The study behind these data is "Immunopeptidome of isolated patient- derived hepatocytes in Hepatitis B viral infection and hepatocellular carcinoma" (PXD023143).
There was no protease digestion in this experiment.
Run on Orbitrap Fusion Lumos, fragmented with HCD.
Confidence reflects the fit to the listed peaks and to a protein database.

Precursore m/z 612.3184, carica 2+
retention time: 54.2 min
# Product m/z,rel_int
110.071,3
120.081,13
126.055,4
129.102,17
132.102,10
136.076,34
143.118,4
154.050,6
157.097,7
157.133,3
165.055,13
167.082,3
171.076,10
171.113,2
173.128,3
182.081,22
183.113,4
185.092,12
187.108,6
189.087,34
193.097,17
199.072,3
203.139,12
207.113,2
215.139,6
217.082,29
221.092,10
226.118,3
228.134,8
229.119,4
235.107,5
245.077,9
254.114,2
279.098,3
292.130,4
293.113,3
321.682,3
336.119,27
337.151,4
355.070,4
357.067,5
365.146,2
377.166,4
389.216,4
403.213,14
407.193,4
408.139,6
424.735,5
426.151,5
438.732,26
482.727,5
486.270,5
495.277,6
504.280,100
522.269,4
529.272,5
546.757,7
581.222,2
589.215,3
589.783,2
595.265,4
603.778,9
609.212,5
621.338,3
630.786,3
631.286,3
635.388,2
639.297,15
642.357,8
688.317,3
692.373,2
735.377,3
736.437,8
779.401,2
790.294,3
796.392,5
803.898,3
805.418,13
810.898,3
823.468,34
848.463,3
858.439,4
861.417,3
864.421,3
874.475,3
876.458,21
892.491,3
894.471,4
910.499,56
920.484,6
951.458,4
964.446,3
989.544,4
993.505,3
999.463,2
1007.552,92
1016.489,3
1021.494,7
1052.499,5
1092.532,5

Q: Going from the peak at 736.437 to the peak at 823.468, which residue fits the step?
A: Peak-to-peak difference 87.031; matches serine (S), residue mass 87.032.

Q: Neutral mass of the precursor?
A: That works out to 1222.622 Da: (m/z − 1.00728) × 2.

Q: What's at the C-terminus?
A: L/I = leucine or isoleucine.

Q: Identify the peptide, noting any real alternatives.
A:
1) SEPSSTRIYAI 0.99

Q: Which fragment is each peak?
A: 504.280 -> y9²⁺; 1007.552 -> y9; 910.499 -> y8; 136.076 -> immonium Y; 823.468 -> y7; 189.087 -> a2; 217.082 -> b2; 185.092 -> internal PS; 203.139 -> y2; 132.102 -> y1; 736.437 -> y6; 642.357 -> internal PSSTRI; 1021.494 -> b9; 157.097 -> internal PS-CO; 495.277 -> y9-H2O²⁺; 1092.532 -> b10; 529.272 -> internal PSSTR; 235.107 -> internal YA; 858.439 -> b8; 989.544 -> y9-H2O; 199.072 -> b2-H2O; 993.505 -> a9; 892.491 -> y8-H2O; 167.082 -> internal PS-H2O; 635.388 -> y5; 207.113 -> internal YA-CO